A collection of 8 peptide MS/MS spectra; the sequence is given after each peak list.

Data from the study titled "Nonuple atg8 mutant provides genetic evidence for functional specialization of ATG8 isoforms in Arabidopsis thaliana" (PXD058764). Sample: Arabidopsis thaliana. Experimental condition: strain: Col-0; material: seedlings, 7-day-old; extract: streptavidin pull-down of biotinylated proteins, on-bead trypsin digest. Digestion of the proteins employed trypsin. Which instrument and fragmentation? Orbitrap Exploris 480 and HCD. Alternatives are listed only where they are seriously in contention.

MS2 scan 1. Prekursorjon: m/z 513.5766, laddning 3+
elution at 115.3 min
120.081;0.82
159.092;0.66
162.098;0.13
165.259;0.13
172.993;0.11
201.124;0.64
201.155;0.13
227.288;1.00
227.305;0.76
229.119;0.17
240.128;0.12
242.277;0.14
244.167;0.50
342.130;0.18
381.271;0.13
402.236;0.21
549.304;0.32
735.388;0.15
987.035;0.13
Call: DLSPEDFWFSAPK
Match confidence: high, 90%
Other contenders: n/a
Precursor error: -0.6 ppm | Intensity explained: 57%
Peak annotations: 120.081 [F immonium] | 159.092 [W immonium] | 201.124 [a2] | 229.119 [b2] | 244.167 [y2] | 342.130 [internal-PED] | 402.236 [y4] | 549.304 [y5] | 735.388 [y6]

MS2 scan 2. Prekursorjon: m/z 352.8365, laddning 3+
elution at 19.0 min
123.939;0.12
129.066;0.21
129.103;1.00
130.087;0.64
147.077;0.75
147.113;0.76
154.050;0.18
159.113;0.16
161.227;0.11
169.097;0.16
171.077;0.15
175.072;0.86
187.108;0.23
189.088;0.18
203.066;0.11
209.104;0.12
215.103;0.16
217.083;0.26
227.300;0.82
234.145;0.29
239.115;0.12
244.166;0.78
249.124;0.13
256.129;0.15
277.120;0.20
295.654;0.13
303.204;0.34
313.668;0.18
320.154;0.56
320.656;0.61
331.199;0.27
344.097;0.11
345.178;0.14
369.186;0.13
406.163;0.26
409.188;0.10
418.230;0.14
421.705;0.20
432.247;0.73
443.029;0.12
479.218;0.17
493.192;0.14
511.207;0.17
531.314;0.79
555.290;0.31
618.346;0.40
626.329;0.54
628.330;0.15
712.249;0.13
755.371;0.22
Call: VDSEAHDGVK
Match confidence: very high, 99%
Other contenders: n/a
Precursor error: -0.6 ppm | Intensity explained: 34%
Peak annotations: 129.103 [y1-H2O] | 130.087 [y1-NH3] | 147.113 [y1] | 187.108 [a2] | 215.103 [b2] | 303.204 [y3] | 313.668 [y6²⁺] | 369.186 [y7-H2O²⁺] | 406.163 [b8²⁺] | 418.230 [y4] | 421.705 [y8²⁺] | 479.218 [y9²⁺] | 555.290 [y5] | 626.329 [y6] | 755.371 [y7]

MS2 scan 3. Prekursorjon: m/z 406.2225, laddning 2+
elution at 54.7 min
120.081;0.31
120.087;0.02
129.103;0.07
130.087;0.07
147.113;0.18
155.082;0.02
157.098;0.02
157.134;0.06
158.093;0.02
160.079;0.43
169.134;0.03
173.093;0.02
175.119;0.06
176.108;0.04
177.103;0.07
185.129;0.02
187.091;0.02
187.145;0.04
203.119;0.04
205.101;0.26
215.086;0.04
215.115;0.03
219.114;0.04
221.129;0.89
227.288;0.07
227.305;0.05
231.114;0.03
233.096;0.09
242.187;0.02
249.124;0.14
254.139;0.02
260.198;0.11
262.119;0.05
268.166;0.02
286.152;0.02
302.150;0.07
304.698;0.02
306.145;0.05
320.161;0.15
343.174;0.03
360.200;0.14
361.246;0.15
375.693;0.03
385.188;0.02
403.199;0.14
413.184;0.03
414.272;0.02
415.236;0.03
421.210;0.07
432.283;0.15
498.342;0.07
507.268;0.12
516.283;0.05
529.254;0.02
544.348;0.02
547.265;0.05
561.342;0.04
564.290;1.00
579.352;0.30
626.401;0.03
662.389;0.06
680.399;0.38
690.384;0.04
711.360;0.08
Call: MTFATIK
Match confidence: very high, 99%
Other contenders: n/a
Precursor error: -0.6 ppm | Intensity explained: 38%
Peak annotations: 120.081 [F immonium] | 129.103 [y1-H2O] | 130.087 [y1-NH3] | 147.113 [y1] | 205.101 [a2] | 215.086 [b2-H2O] | 233.096 [b2] | 242.187 [y2-H2O] | 260.198 [y2] | 302.150 [internal-TFA-H2O] | 320.161 [internal-TFA] | 361.246 [y3] | 414.272 [y4-H2O] | 421.210 [internal-TFAT] | 432.283 [y4] | 561.342 [y5-H2O] | 579.352 [y5] | 662.389 [y6-H2O] | 680.399 [y6]

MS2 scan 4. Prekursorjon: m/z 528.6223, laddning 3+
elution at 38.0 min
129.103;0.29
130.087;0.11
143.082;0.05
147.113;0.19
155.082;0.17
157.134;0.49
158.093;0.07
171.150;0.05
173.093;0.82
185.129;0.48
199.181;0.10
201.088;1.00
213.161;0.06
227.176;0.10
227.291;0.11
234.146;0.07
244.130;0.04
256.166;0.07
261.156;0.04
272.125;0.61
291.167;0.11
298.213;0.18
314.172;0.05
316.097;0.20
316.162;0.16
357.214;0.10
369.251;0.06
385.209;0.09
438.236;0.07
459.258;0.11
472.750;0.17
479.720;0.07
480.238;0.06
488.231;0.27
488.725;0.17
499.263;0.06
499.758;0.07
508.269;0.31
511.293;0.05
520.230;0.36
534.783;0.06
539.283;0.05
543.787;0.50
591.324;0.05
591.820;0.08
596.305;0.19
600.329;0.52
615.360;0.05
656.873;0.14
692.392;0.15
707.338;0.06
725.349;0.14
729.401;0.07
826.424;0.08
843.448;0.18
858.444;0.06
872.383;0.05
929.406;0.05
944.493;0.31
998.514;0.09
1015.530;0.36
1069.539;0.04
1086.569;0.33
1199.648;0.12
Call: AEAILAATNNRPTNK
Match confidence: very high, 99%
Other contenders: n/a
Precursor error: +1.5 ppm | Intensity explained: 76%
Peak annotations: 129.103 [y1-H2O] | 130.087 [y1-NH3] | 143.082 [internal-AA] | 147.113 [y1] | 157.134 [internal-AI-CO] | 173.093 [a2] | 185.129 [internal-AI] | 199.181 [internal-IL-CO] | 201.088 [b2] | 227.176 [internal-IL] | 244.130 [a3] | 256.166 [internal-LAA] | 261.156 [y2] | 272.125 [b3] | 298.213 [internal-AIL] | 314.172 [internal-EAI] | 357.214 [a4] | 369.251 [internal-AILA] | 385.209 [b4] | 459.258 [y4] | 472.750 [y8²⁺] | 499.263 [y9-H2O²⁺] | 499.758 [y9-NH3²⁺] | 508.269 [y9²⁺] | 534.783 [y10-H2O²⁺] | 543.787 [y10²⁺] | 591.324 [y11-H2O²⁺] | 591.820 [y11-NH3²⁺] | 600.329 [y11²⁺] | 615.360 [y5] | 656.873 [y12²⁺] | 692.392 [y13²⁺] | 729.401 [y6] | 826.424 [y7-NH3] | 843.448 [y7] | 944.493 [y8] | 1015.530 [y9] | 1069.539 [y10-NH3] | 1086.569 [y10] | 1199.648 [y11]

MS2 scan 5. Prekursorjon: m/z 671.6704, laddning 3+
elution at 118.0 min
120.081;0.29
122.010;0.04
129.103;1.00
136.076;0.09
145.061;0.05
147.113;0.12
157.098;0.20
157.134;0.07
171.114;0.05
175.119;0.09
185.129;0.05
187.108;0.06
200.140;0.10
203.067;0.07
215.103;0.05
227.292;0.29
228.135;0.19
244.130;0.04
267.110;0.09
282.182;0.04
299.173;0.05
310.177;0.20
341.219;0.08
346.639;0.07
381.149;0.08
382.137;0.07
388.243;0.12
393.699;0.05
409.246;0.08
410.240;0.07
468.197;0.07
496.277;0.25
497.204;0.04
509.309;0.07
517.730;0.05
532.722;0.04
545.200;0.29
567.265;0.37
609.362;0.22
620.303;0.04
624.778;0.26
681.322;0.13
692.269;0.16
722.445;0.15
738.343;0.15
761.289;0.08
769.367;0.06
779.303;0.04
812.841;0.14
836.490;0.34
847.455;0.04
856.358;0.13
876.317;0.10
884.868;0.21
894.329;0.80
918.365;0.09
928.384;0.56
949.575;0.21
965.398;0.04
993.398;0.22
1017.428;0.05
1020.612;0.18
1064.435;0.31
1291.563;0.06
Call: HEDYFSDVALNILSVYK
Match confidence: very high, 99%
Other contenders: n/a
Precursor error: +0.1 ppm | Intensity explained: 66%
Peak annotations: 120.081 [F immonium] | 129.103 [y1-H2O] | 136.076 [Y immonium] | 147.113 [y1] | 157.134 [internal-AL-CO] | 171.114 [internal-VA] | 185.129 [internal-AL] | 187.108 [internal-SV] | 200.140 [internal-LN-CO] | 203.067 [internal-SD] | 215.103 [internal-DV] | 228.135 [internal-LN] | 267.110 [b2] | 299.173 [internal-ALN] | 310.177 [y2] | 341.219 [internal-LNI] | 346.639 [b5²⁺] | 381.149 [b6-H2O²⁺] | 382.137 [b3] | 409.246 [y3] | 410.240 [y7-NH3²⁺] | 496.277 [y4] | 497.204 [b8²⁺] | 532.722 [b9²⁺] | 545.200 [b4] | 609.362 [y5] | 692.269 [b5] | 722.445 [y6] | 761.289 [b6-H2O] | 779.303 [b6] | 836.490 [y7] | 876.317 [b7-H2O] | 894.329 [b7] | 949.575 [y8] | 965.398 [a8] | 993.398 [b8] | 1020.612 [y9] | 1064.435 [b9] | 1291.563 [b11]

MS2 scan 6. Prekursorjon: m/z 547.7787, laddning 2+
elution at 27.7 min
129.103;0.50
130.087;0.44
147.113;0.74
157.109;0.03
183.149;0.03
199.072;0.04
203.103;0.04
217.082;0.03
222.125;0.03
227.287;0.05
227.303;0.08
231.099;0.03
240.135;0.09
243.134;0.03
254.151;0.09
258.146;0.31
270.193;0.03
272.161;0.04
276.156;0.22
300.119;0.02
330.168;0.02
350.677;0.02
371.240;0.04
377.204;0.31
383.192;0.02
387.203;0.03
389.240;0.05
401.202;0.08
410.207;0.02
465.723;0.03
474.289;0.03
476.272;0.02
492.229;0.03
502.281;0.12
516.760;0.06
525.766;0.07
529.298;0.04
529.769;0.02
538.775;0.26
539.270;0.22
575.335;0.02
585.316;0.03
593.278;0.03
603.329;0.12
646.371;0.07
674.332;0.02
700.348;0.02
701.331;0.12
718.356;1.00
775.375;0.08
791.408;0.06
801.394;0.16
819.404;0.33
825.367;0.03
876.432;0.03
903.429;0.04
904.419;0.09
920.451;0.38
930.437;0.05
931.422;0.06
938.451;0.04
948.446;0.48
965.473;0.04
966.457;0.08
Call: RLTMTDTEK
Match confidence: very high, 99%
Other contenders: n/a
Precursor error: -0.8 ppm | Intensity explained: 84%
Peak annotations: 129.103 [y1-H2O] | 130.087 [y1-NH3] | 147.113 [y1] | 199.072 [internal-TD-H2O] | 203.103 [internal-TE-CO] | 217.082 [internal-TD] | 231.099 [internal-TE] | 243.134 [b4-NH3²⁺] | 258.146 [y2-H2O] | 270.193 [b2] | 276.156 [y2] | 350.677 [b6-H2O²⁺] | 371.240 [b3] | 377.204 [y3] | 401.202 [b7-H2O²⁺] | 410.207 [b7²⁺] | 465.723 [b8-H2O²⁺] | 474.289 [a4] | 492.229 [y4] | 502.281 [b4] | 538.775 [prec-H2O²⁺] | 539.270 [prec-NH3²⁺] | 575.335 [a5] | 585.316 [b5-H2O] | 593.278 [y5] | 603.329 [b5] | 700.348 [b6-H2O] | 701.331 [b6-NH3] | 718.356 [b6] | 791.408 [a7] | 801.394 [b7-H2O] | 819.404 [b7] | 825.367 [y7] | 920.451 [a8] | 930.437 [b8-H2O] | 931.422 [b8-NH3] | 938.451 [y8] | 948.446 [b8]

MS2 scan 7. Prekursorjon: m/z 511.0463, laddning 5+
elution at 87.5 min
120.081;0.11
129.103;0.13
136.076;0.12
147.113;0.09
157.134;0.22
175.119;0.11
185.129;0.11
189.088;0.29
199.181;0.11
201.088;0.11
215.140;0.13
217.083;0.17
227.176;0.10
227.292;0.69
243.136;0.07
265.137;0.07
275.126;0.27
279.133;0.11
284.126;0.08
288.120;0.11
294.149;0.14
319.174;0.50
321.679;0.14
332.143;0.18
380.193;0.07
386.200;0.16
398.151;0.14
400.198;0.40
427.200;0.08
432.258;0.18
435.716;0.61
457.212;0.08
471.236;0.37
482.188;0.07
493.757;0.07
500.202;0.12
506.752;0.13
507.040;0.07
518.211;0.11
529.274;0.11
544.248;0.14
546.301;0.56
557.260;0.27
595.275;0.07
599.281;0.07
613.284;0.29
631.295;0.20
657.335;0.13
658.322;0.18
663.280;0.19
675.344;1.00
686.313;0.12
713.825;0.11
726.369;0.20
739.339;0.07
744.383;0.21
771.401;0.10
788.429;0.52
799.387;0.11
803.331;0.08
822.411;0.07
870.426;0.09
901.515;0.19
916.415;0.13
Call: HHPGQIEAAAIMEHILDGSSYM[Oxidation]K
Match confidence: very high, 99%
Other contenders: n/a
Precursor error: -1.7 ppm | Intensity explained: 31%
Peak annotations: 129.103 [y1-H2O] | 136.076 [Y immonium] | 147.113 [y1] | 275.126 [b2] | 279.133 [b5²⁺] | 294.149 [y2] | 380.193 [internal-EHI] | 398.151 [internal-MEH] | 400.198 [b7²⁺] | 427.200 [b8-NH3²⁺] | 435.716 [b8²⁺] | 457.212 [y3] | 471.236 [b9²⁺] | 506.752 [b10²⁺] | 544.248 [y4] | 557.260 [b5] | 713.825 [y12²⁺] | 799.387 [b7] | 803.331 [y7] | 870.426 [b8] | 916.415 [y8]

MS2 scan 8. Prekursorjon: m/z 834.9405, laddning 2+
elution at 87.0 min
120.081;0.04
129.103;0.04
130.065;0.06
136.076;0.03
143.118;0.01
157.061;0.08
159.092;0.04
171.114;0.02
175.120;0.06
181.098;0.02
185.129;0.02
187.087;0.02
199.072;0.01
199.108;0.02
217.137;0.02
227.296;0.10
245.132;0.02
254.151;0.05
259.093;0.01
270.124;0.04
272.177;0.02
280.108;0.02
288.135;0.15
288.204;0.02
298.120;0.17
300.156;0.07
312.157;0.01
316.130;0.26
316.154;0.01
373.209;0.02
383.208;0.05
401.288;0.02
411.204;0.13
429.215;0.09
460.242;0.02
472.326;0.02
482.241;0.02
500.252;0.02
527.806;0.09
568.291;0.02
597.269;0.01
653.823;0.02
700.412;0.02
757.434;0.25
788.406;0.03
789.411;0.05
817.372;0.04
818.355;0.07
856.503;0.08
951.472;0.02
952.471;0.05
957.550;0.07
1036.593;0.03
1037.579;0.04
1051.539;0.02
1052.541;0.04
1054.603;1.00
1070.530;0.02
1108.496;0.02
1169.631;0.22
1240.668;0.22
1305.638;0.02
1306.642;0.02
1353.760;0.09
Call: EWLADPTVGNNAIIR
Match confidence: very high, 99%
Other contenders: n/a
Precursor error: +2.0 ppm | Intensity explained: 75% | Protein match: Coatomer subunit epsilon-1 (At1g30630, Q9SA78)
Peak annotations: 159.092 [W immonium] | 171.114 [internal-PT-CO] | 175.120 [y1] | 181.098 [internal-PT-H2O] | 185.129 [internal-LA] | 199.108 [internal-PT] | 288.135 [a2] | 288.204 [y2] | 298.120 [b2-H2O] | 300.156 [internal-LAD] | 316.130 [b2] | 401.288 [y3] | 411.204 [b3-H2O] | 429.215 [b3] | 472.326 [y4] | 482.241 [b4-H2O] | 500.252 [b4] | 527.806 [y10²⁺] | 597.269 [b5-H2O] | 700.412 [y6] | 757.434 [y7] | 856.503 [y8] | 957.550 [y9] | 1036.593 [y10-H2O] | 1037.579 [y10-NH3] | 1054.603 [y10] | 1169.631 [y11] | 1240.668 [y12] | 1353.760 [y13]